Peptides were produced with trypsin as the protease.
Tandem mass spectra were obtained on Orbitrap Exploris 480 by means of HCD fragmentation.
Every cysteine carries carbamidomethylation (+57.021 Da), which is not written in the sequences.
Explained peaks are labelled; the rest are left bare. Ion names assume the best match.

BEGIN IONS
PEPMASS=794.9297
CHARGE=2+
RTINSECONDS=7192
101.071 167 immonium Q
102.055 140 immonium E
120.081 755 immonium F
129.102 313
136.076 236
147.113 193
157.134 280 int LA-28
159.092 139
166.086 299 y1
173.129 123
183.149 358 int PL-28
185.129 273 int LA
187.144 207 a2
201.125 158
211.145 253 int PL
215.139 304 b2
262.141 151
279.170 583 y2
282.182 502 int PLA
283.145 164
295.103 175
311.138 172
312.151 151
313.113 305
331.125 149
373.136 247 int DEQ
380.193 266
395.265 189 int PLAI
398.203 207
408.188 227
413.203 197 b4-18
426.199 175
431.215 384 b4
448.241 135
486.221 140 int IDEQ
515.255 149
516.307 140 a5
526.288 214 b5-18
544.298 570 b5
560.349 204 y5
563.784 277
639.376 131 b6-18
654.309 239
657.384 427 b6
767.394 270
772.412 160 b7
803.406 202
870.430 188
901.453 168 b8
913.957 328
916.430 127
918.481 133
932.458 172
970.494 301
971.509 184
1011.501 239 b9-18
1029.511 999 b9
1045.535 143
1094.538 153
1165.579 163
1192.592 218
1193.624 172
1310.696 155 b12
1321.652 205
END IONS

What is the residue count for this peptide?
It contains 14 residues.

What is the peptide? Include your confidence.
ITDTLIDEQPLAIF [very high]

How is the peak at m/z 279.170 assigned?
What appears at m/z 279.170 is y2, namely the last 2 residues (IF), charge 1+.